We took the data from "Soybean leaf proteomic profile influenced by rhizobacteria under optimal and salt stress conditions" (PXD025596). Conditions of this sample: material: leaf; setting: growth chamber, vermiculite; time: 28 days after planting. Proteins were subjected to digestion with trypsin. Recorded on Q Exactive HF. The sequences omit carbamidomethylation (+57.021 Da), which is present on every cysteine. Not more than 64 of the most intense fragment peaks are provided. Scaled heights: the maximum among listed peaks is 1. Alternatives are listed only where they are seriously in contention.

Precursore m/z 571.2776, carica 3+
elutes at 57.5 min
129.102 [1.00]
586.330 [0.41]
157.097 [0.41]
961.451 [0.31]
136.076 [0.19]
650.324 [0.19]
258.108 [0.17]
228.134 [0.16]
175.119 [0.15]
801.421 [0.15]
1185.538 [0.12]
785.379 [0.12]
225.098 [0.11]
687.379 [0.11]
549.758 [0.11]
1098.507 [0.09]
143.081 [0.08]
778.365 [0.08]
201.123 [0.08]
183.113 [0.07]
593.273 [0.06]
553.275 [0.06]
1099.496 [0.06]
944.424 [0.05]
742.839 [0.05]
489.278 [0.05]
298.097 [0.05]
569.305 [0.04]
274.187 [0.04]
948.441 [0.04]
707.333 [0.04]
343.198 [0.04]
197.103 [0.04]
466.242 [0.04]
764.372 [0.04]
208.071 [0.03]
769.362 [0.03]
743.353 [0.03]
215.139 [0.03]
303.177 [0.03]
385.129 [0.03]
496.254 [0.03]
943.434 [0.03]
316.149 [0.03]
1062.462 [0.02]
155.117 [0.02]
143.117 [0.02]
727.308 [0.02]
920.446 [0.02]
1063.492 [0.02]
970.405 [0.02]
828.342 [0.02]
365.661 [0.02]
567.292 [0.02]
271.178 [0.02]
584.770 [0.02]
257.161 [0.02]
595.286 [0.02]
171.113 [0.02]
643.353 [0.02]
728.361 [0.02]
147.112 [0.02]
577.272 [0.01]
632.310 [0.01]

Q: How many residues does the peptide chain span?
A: Its length is 16 residues.

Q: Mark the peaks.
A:
175.119	y1
274.187	y2
489.278	y4
586.330	y5
687.379	y6
801.421	y7
961.451	y8
1098.507	y9
549.758	y9 2+
1185.538	y10
593.273	y10 2+
707.333	y12 2+
742.839	y13 2+
778.365	y14 2+
157.097	b2
228.134	b3
769.362	b15 2+
257.161	y2-NH3
569.305	y5-NH3
943.434	y8-H2O
944.424	y8-NH3
129.102	a2
143.081	internal AA
143.117	internal VA-CO
171.113	internal VA
183.113	internal IS-H2O
197.103	internal SH-CO
201.123	internal IS
225.098	internal SH
258.108	internal AAD
298.097	internal HC
316.149	internal DIS
385.129	internal SHC

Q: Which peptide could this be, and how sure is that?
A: GVAADISHCNTPSQVR [firm]

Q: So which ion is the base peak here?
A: The ion observed at m/z 129.102 is a2. It represents the first 2 residues (GV), charge 1+, minus CO.